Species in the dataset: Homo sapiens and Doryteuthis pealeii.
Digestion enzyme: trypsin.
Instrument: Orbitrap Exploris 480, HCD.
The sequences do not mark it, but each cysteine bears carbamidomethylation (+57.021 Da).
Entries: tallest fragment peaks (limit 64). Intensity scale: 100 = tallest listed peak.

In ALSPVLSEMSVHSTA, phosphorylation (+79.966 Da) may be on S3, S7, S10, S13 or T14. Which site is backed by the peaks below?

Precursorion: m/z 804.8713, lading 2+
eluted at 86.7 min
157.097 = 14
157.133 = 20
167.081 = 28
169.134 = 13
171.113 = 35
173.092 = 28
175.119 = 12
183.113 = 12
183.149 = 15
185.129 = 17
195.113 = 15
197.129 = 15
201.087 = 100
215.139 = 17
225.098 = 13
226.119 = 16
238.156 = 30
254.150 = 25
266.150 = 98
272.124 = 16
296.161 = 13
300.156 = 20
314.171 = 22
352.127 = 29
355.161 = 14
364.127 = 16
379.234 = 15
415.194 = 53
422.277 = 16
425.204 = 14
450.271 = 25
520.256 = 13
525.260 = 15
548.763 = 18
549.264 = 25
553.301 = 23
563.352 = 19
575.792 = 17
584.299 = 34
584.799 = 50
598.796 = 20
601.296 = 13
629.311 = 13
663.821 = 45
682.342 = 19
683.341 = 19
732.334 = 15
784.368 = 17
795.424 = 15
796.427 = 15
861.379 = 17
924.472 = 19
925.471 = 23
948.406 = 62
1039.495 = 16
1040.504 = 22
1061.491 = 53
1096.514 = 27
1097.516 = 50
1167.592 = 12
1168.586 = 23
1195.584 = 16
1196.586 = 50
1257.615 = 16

The residue carrying it is S3: ALS[Phospho]PVLSEMSVHSTA. Ion(s) b3 at 352.127, y9 at 948.406 and y10 at 1061.491: match for S3, no match for S7. There is a fit between b3 at 352.127, y9 at 948.406 and y10 at 1061.491 and S3, and none between b3 at 352.127, y9 at 948.406 and y10 at 1061.491 and S10. There is a fit between y4 at 415.194, y9 at 948.406 and y10 at 1061.491 and S3, and none between y4 at 415.194, y9 at 948.406 and y10 at 1061.491 and S13.

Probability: 0.99
Marked peaks:
415.194 → y4
601.296 → y6
732.334 → y7
861.379 → y8
948.406 → y9
1061.491 → y10
1257.615 → y12
629.311 → y12²⁺
185.129 → b2
352.127 → b3
173.092 → y2-H2O
663.821 → y13-H3PO4²⁺
254.150 → b3-H3PO4
450.271 → b5-H3PO4
563.352 → b6-H3PO4
157.133 → a2
364.127 → int S[Phospho]PV